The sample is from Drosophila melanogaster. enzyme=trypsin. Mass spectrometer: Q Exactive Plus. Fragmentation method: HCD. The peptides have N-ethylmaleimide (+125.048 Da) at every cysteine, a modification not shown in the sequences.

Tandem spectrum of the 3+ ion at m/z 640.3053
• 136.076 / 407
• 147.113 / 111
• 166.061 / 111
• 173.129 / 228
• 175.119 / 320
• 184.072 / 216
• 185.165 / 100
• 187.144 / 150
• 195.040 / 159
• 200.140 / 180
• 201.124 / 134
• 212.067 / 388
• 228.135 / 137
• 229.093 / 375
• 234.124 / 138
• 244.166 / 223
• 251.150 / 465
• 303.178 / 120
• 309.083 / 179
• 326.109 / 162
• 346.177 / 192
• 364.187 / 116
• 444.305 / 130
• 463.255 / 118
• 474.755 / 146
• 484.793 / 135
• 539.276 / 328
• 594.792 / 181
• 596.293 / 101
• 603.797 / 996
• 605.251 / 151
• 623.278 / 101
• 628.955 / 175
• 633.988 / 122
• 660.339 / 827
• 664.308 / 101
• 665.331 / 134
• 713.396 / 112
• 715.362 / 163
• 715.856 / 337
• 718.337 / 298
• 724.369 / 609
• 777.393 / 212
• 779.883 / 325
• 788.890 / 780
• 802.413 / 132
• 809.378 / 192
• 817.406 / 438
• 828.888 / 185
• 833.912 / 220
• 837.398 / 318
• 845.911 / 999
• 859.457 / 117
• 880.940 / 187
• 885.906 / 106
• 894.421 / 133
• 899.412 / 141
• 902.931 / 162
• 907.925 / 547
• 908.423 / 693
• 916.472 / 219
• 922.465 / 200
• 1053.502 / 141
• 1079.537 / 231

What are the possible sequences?
NNNEQIEEFQNDLRR (99%)

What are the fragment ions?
{"175.119": "y1", "212.067": "b2-NH3", "229.093": "b2", "326.109": "b3-NH3", "444.305": "y3", "474.755": "y7++", "539.276": "y8++", "594.792": "y9-H2O++", "603.797": "y9++", "660.339": "y10++", "715.362": "y11-H2O++", "715.856": "y11-NH3++", "724.369": "y11++", "779.883": "y12-H2O++", "788.890": "y12++", "837.398": "y13-NH3++", "845.911": "y13++", "894.421": "y14-NH3++", "902.931": "y14++"}